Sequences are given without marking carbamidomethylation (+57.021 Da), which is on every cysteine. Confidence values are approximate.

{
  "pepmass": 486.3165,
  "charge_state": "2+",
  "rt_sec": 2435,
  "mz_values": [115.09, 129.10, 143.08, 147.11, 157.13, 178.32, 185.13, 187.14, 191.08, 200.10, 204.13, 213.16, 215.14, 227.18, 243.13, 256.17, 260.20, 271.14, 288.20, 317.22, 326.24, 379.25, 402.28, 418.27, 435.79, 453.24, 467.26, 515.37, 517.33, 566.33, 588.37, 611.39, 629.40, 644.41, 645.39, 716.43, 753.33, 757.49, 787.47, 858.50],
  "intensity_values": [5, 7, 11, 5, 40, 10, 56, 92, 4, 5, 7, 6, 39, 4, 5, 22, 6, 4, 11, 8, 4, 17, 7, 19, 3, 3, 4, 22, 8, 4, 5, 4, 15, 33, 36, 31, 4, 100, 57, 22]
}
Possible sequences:
- TILEIVRK (0.50)
- TIIELVRK (0.50)
These differ only by I and L, which have the same mass.
Measured neutral mass: 970.618 Da
Identified fragments for the leading candidate: 129.10 [y1-H2O]; 147.11 [y1]; 187.14 [a2]; 213.16 [int IV]; 215.14 [b2]; 227.18 [int IL]; 243.13 [int LE]; 379.25 [y6^2]; 402.28 [y3]; 435.79 [y7^2]; 515.37 [y4]; 644.41 [y5]; 757.49 [y6]

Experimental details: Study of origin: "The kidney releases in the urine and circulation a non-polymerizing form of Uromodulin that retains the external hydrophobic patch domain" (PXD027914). Sample details: organism: Homo sapiens; method: Orbitrap Fusion Lumos, trypsin digest, EThcD. Proteins were cut into peptides with trypsin. Ion dissociation was performed by HCD.